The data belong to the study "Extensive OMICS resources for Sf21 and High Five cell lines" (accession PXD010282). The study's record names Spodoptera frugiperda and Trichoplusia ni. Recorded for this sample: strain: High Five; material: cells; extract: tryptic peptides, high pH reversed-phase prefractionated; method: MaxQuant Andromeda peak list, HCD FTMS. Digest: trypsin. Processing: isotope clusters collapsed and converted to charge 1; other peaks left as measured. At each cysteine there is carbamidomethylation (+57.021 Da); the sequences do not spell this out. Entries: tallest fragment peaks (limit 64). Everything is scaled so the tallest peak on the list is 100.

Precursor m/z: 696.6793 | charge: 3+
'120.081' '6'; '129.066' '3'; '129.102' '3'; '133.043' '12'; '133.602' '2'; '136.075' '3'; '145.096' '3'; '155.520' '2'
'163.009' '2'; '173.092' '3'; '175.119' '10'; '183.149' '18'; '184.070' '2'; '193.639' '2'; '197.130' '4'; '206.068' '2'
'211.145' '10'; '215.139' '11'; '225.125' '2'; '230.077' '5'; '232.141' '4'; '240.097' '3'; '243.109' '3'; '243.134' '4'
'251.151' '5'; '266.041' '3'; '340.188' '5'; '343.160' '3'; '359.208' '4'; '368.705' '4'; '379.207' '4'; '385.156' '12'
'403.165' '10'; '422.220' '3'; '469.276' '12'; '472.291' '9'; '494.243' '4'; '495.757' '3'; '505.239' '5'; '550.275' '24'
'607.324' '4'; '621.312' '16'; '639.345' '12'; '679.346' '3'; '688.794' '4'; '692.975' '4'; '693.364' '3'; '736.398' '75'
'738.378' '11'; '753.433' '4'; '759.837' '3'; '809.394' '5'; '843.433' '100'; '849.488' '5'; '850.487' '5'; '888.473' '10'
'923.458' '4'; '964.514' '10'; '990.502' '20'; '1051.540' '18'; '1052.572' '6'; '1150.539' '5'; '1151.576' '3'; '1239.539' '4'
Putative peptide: LHENLMANNSDLPSYLTR
Match confidence: toss-up, 50%
Next best: LHENLMANNSDLPSYITR - toss-up, 50%
Matched peaks for the first candidate: 136.075 imm Y | 175.119 y1 | 251.151 b2 | 368.705 y6 2+ | 494.243 b4 | 607.324 b5 | 639.345 y5 | 736.398 y6 | 809.394 b7 | 849.488 y7 | 850.487 y7 isotope | 923.458 b8 | 964.514 y8 | 1051.540 y9 | 1239.539 b11